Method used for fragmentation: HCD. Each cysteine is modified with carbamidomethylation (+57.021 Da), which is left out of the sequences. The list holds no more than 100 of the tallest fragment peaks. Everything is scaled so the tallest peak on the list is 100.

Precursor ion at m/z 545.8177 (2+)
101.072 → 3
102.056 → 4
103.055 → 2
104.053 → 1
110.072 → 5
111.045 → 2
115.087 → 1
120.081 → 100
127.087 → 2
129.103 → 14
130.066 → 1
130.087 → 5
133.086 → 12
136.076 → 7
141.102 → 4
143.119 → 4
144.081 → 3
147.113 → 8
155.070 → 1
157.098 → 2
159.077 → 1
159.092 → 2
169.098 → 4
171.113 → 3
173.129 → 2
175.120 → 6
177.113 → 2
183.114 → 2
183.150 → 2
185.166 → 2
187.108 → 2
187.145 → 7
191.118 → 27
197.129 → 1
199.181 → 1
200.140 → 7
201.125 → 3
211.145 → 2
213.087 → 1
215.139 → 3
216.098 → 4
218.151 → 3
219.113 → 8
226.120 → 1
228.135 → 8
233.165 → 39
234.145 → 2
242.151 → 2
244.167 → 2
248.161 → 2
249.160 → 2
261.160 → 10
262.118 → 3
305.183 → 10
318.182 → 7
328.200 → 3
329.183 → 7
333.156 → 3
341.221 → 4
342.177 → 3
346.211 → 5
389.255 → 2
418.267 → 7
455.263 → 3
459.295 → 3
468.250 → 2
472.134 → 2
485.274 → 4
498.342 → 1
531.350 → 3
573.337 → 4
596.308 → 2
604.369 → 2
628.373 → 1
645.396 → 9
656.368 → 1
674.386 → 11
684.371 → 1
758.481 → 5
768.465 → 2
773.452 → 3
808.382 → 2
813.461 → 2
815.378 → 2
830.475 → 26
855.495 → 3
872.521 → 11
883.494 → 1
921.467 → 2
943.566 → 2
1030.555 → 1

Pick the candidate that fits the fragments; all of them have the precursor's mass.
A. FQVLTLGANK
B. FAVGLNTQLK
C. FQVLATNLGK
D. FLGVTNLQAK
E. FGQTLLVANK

D: FLGVTNLQAK.

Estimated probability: 0.99
Explained peaks: [(120.08, "immonium F"), (233.17, "a(2)"), (830.48, "y(8)"), (129.10, "y(1)-H2O"), (674.39, "y(6)"), (261.16, "b(2)"), (147.11, "y(1)"), (228.14, "internal-NL"), (318.18, "b(3)"), (200.14, "y(2)-H2O"), (329.18, "y(3)-NH3"), (346.21, "y(3)"), (130.09, "y(1)-NH3"), (143.12, "internal-LG-CO"), (216.10, "internal-TN"), (573.34, "y(5)"), (459.30, "y(4)"), (773.45, "y(7)"), (218.15, "y(2)"), (101.07, "immonium Q"), (328.20, "y(3)-H2O"), (201.13, "y(2)-NH3"), (171.11, "internal-LG"), (943.57, "y(9)"), (242.15, "internal-LQ"), (157.10, "internal-GV"), (656.37, "y(6)-H2O")]
Apparently also in the isolation window: AFNINLLGTK [z=2] - b(2) 219.11, y(2) 248.16, y(3) 305.18, b(3) 333.16, y(4) 418.27, y(5) 531.35, y(6) 645.40, y(7) 758.48, y(8) 872.52